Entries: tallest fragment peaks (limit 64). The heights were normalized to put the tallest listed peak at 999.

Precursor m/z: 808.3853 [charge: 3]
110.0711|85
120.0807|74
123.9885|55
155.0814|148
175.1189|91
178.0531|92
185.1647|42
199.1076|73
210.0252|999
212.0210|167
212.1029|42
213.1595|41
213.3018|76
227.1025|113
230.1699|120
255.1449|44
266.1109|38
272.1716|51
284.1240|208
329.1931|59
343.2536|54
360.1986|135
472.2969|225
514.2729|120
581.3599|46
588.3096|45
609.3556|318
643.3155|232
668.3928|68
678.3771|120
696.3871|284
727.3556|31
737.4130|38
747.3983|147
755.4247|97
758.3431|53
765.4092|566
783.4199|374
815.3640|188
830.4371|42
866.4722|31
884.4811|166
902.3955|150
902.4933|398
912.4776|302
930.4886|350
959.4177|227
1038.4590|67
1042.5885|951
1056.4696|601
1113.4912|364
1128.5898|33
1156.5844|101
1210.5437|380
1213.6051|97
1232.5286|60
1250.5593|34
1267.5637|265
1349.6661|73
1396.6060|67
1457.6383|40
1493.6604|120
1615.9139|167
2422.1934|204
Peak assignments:
175.1189	y1
272.1716	y2
329.1931	y3
514.2729	y5
643.3155	y6
758.3431	y7
815.3640	y8
902.3955	y9
959.4177	y10
1056.4696	y11
1113.4912	y12
1210.5437	y13
1267.5637	y14
1396.6060	y15
1493.6604	y16
343.2536	b1
472.2969	b2
609.3556	b3
696.3871	b4
783.4199	b5
930.4886	b6
1156.5844	b8
1213.6051	b9
255.1449	y2-NH3
1038.4590	y11-H2O
678.3771	b4-H2O
765.4092	b5-H2O
912.4776	b6-H2O
1349.6661	b11-H2O
581.3599	a3
668.3928	a4
755.4247	a5
902.4933	a6
1128.5898	a8
155.0814	int. GP
199.1076	int. PE-CO
212.1029	int. GPG
227.1025	int. PE
266.1109	int. PEG-H2O
284.1240	int. PEG
110.0711	imm(H)
120.0807	imm(F)
230.1699	tag ion
Likeliest peptide: [TMT6plex]-LEHSSFPEGPGPGSGDEANGPR
Certainty: firm
Mods: a TMT 6/10/11-plex tag on the N-terminus; Chemical formula: C100[13C]4H156N29[15N]O37; Backbone bonds with an ion: 20 of 21; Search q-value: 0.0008; Protein match: Spectrin beta chain, non-erythrocytic 2 (SPTBN2, O15020); Protein positions: 2158-2179; Protein's organism: Homo sapiens; Neutral mass: 2422.134 Da

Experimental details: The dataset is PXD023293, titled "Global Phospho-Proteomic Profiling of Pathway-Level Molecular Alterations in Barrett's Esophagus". Taxonomy: Homo sapiens. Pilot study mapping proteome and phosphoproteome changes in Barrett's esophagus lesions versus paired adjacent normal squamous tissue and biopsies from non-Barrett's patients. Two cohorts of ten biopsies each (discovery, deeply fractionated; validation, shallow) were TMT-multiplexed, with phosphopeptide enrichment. The sample: material: esophageal biopsy; multiplexed: Barrett's esophagus, paired adjacent normal and non-Barrett's control biopsies. Proteins were proteolysed with trypsin. Instrument: Q Exactive HF-X. Peaks come from MaxQuant's processed lists, in which most multiply charged fragments are given as 1+.